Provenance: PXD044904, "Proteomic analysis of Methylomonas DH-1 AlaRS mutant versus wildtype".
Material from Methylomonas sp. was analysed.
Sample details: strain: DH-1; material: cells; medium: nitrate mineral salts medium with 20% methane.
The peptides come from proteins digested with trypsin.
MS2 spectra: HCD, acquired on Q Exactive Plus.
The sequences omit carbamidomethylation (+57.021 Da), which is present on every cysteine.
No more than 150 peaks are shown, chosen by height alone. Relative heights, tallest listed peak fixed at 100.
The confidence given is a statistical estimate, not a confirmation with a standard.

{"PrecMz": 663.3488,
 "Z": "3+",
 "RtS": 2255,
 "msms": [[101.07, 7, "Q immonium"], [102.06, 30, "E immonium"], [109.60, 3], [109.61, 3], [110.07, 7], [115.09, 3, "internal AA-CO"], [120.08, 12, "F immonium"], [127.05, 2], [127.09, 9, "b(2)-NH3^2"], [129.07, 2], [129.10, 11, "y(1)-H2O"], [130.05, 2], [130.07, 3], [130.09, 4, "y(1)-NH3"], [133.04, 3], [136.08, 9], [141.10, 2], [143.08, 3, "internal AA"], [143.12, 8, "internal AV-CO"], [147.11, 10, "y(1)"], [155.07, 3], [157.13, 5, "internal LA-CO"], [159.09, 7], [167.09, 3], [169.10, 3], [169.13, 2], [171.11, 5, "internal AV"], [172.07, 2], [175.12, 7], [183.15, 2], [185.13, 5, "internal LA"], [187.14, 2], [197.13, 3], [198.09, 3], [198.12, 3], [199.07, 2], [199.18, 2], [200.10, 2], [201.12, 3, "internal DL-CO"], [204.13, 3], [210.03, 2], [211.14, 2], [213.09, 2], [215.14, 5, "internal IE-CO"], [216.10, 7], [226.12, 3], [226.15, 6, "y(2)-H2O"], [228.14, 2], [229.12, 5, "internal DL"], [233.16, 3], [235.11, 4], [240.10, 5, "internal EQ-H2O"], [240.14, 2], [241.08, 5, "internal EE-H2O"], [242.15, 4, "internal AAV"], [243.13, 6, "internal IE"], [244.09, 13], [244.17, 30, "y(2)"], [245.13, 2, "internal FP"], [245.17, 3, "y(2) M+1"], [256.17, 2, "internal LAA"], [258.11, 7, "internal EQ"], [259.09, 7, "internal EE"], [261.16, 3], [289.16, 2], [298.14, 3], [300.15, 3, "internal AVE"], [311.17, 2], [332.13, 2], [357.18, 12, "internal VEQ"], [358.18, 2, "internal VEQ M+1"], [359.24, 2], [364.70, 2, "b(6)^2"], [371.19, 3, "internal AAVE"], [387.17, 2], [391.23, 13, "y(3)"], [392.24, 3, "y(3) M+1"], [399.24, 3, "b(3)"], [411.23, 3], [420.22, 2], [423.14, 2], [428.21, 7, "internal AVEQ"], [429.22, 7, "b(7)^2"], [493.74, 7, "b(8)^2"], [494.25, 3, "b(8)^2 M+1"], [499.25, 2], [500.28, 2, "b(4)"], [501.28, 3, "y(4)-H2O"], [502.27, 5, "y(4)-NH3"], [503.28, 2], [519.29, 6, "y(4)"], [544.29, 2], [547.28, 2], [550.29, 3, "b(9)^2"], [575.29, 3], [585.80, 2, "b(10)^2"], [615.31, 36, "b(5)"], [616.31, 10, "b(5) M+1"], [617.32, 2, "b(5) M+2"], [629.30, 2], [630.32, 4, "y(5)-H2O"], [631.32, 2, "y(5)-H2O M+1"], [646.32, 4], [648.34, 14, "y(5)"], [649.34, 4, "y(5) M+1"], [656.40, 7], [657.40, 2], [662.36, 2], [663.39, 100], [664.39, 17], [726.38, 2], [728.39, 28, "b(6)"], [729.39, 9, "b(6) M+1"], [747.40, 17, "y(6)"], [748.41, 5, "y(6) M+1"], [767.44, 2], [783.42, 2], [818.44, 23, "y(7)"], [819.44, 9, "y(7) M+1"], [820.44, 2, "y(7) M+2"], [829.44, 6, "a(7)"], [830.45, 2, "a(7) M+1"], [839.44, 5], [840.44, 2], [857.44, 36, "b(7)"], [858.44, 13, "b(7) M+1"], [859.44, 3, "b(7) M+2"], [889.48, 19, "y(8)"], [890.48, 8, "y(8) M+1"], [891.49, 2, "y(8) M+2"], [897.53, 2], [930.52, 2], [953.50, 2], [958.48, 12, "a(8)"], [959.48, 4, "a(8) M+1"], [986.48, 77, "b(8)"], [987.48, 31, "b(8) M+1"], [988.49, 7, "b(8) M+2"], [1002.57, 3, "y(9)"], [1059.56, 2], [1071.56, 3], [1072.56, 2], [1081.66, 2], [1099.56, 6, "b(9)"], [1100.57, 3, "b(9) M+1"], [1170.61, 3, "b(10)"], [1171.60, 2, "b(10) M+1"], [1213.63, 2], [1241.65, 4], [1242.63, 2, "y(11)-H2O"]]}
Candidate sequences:
* RIETDLEELAAVEQFPK, probability 99%
Modifications: none; Chemical formula: C88H142N22O30; Precursor error: -0.8 ppm; Explained intensity: 68%; Bond coverage: 14 of 16; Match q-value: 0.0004; Residues the ladder does not order: R1-E3